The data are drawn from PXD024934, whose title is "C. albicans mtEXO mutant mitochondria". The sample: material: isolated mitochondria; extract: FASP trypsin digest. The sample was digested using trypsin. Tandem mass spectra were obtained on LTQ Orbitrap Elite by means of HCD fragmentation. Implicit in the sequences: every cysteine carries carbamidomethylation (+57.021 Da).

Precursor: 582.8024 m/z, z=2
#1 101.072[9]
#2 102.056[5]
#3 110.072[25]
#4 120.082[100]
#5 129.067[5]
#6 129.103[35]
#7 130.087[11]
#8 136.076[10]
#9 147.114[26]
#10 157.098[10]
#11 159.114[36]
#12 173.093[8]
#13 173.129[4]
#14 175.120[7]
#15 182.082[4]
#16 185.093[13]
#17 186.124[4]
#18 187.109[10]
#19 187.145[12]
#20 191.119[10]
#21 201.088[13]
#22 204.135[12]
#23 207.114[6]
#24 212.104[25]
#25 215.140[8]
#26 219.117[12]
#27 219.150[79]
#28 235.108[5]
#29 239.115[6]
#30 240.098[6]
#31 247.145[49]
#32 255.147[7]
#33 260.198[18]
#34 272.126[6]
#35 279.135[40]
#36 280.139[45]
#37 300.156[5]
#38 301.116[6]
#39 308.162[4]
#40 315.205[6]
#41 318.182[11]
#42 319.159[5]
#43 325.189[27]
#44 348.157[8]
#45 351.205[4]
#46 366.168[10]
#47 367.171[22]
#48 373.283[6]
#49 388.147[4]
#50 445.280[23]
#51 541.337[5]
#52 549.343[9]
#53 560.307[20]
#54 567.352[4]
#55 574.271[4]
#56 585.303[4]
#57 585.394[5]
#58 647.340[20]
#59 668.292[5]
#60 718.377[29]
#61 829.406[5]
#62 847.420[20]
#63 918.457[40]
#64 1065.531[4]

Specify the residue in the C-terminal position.
Lysine (K).

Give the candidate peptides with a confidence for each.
{"VFAEASN(deam)GQIK": 0.99}

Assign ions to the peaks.
120.082 imm(F); 219.150 a2; 247.145 b2; 918.457 y9; 129.103 y1-18; 718.377 y7; 147.114 y1; 445.280 y4; 647.340 y6; 560.307 y5; 847.420 y8; 260.198 y2; 201.088 internal AE; 318.182 b3; 130.087 y1-17; 101.072 imm(Q); 173.093 internal AE-28; 348.157 internal FAE; 301.116 internal N(deam)GQ; 272.126 internal AEA; 829.406 y8-18; 102.056 imm(E); 1065.531 y10; 388.147 internal SN(deam)GQ